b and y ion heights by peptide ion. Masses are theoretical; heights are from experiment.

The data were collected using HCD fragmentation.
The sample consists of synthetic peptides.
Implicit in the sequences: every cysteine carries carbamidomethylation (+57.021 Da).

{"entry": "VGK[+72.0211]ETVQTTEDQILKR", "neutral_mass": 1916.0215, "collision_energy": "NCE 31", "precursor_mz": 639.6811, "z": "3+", "mz_values": [157.097, 175.119, 265.195, 329.224, 357.213, 386.737, 416.298, 486.256, 501.783, 508.767, 529.382, 552.306, 573.288, 616.336, 630.801, 657.441, 665.870, 686.372, 694.831, 716.394, 772.468, 780.915, 814.430, 880.973, 901.510, 909.484, 1002.558, 1016.526, 1103.605, 1231.664], "intensity_values": [79, 100, 3, 5, 52, 2, 13, 15, 5, 1, 6, 13, 10, 41, 17, 6, 3, 5, 29, 39, 7, 29, 1, 10, 18, 59, 20, 2, 29, 15], "ion": ["b2", "y1", "y4^2+", "y5^2+", "b3", "y6^2+", "y3", "b4", "y8^2+", "b9^2+", "y4", "y9^2+", "b10^2+", "y10^2+", "b11^2+", "y5", "y11^2+", "b6", "b12^2+", "y12^2+", "y6", "y13^2+", "b7", "y14^2+", "y7", "y15^2+", "y8", "b9", "y9", "y10"]}

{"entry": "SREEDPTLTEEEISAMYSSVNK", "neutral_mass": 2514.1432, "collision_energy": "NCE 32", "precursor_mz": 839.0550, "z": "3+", "mz_values": [131.081, 147.113, 261.156, 309.130, 349.179, 414.700, 447.256, 464.722, 515.246, 534.288, 579.767, 614.798, 617.253, 644.289, 697.352, 743.840, 765.352, 808.868, 815.353, 828.392, 844.386, 899.429, 901.430, 928.437, 986.461, 1007.470, 1029.485, 1099.545, 1158.527, 1228.588, 1287.570, 1357.630, 1416.613, 1486.673], "intensity_values": [17, 89, 100, 23, 6, 4, 14, 5, 58, 53, 16, 6, 70, 71, 87, 4, 20, 11, 38, 89, 4, 54, 18, 82, 100, 20, 19, 19, 34, 9, 12, 7, 27, 1], "ion": ["y2^2+", "y1", "y2", "b5^2+", "y6^2+", "y7^2+", "y4", "b8^2+", "b9^2+", "y5", "b10^2+", "y11^2+", "b5", "b11^2+", "y6", "y13^2+", "b13^2+", "b14^2+", "b7", "y7", "b15^2+", "y8", "y16^2+", "b8", "y9", "y18^2+", "b9", "y10", "b10", "y11", "b11", "y12", "b12", "y13"]}

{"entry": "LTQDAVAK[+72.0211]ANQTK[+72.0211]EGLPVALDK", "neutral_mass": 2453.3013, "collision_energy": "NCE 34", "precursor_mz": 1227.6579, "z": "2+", "mz_values": [147.113, 262.140, 343.198, 375.224, 446.261, 458.225, 529.262, 628.330, 642.382, 755.466, 812.488, 899.483, 941.530, 1141.646, 1242.694, 1484.796, 1555.833, 1755.949, 1826.986], "intensity_values": [7, 16, 5, 12, 27, 5, 9, 4, 100, 6, 18, 6, 10, 11, 9, 12, 20, 8, 7], "ion": ["y1", "y2", "b3", "y3", "y4", "b4", "b5", "b6", "y6", "y7", "y8", "b8", "y9", "y10", "y11", "y13", "y14", "y15", "y16"]}

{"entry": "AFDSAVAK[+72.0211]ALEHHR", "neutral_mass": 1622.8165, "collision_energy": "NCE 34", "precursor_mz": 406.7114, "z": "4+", "mz_values": [175.119, 219.113, 225.122, 289.643, 312.178, 334.140, 346.185, 381.704, 421.172, 449.237, 481.762, 492.209, 517.281, 566.815, 578.279, 645.849, 691.363, 703.363, 762.401, 962.517, 1033.554], "intensity_values": [52, 22, 11, 3, 34, 16, 8, 21, 10, 55, 33, 9, 26, 5, 48, 2, 53, 2, 100, 10, 10], "ion": ["y1", "b2", "y3^2+", "y4^2+", "y2", "b3", "y5^2+", "y6^2+", "b4", "y3", "y7^2+", "b5", "y8^2+", "y9^2+", "y4", "y11^2+", "y5", "y12^2+", "y6", "y7", "y8"]}

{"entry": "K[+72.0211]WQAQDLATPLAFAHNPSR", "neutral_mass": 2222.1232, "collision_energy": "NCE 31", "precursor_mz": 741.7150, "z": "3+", "mz_values": [175.119, 237.127, 262.151, 305.656, 359.204, 387.203, 415.196, 450.228, 471.738, 473.247, 506.770, 515.261, 555.296, 586.298, 605.820, 610.306, 681.343, 697.881, 714.357, 755.394, 771.901, 807.420, 828.411, 854.942, 918.971, 942.468, 1012.532, 1013.505, 1109.585, 1210.633, 1281.670, 1395.727, 1509.781], "intensity_values": [94, 3, 55, 3, 94, 67, 10, 24, 7, 3, 6, 31, 58, 5, 28, 13, 23, 17, 7, 14, 8, 1, 29, 7, 12, 3, 8, 5, 100, 21, 11, 12, 2], "ion": ["y1", "y4^2+", "y2", "y5^2+", "y3", "b2", "b6^2+", "y8^2+", "b7^2+", "y4", "y9^2+", "b3", "y10^2+", "b4", "y11^2+", "y5", "y6", "y13^2+", "b5", "y14^2+", "b13^2+", "b14^2+", "y7", "y16^2+", "y17^2+", "b7", "y9", "b8", "y10", "y11", "y12", "b12", "y14"]}

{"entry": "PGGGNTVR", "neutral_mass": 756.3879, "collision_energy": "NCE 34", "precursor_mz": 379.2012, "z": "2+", "mz_values": [155.081, 175.119, 212.103, 269.124, 274.187, 375.235, 383.167, 489.278], "intensity_values": [3, 100, 5, 2, 7, 7, 6, 18], "ion": ["b2", "y1", "b3", "b4", "y2", "y3", "b5", "y4"]}